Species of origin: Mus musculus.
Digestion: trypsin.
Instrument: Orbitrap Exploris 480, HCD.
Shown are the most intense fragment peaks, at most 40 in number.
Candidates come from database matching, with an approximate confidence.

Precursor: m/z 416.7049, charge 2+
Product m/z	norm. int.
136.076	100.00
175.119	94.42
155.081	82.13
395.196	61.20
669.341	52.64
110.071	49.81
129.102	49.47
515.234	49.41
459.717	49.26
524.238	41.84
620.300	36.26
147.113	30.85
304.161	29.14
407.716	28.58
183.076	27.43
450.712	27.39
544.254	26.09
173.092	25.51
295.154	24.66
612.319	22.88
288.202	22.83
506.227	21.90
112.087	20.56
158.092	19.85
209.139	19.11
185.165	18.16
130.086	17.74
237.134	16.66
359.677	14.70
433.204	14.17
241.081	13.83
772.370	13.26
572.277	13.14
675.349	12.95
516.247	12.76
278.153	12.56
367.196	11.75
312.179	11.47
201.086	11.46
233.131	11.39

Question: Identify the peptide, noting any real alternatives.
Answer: YGSNVHR
ID confidence: 98%

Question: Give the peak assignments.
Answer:
H immonium 110.071
R-NH3 immonium 112.087
Y immonium 136.076
y1-NH3 158.092
y1 175.119
y2-NH3 295.154
y2 312.179
y5 612.319
y6 669.341

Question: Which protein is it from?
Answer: Neurabin-2 (Ppp1r9b, Q6R891), residues 50 to 56.

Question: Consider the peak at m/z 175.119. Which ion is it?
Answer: m/z 175.119 represents y1, namely the last residue (R), charge 1+.

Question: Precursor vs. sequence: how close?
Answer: The calculated m/z is 416.7067, so the error is -4.2 ppm.

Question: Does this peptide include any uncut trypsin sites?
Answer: Zero missed sites.